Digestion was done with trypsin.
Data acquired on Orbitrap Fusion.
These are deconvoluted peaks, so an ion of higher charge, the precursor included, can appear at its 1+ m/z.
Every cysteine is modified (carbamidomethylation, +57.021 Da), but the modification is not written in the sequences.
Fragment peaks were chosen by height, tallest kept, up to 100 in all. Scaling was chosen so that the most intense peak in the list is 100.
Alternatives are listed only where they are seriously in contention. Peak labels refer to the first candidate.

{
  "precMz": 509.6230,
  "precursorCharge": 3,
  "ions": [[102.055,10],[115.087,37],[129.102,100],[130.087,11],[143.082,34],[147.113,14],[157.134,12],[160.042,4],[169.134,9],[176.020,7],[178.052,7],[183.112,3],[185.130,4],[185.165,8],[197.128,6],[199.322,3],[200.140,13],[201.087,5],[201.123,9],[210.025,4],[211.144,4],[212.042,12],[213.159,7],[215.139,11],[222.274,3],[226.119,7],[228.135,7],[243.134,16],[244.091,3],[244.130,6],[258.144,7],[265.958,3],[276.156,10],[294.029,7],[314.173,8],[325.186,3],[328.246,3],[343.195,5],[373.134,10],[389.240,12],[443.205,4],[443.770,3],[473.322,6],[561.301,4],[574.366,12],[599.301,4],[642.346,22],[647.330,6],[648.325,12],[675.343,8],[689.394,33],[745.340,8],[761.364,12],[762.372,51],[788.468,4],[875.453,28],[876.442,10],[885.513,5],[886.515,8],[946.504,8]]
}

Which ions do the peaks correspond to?
129.102 → y1-H2O
689.394 → y6
642.346 → b6
147.113 → y1
200.140 → b2
574.366 → y5
130.087 → y1-NH3
102.055 → E immonium
473.322 → y4
885.513 → y8
788.468 → y7
599.301 → y11-NH3^2
183.112 → b2-NH3

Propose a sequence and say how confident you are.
{"AKLEAEPVDTGLRK": "very high"}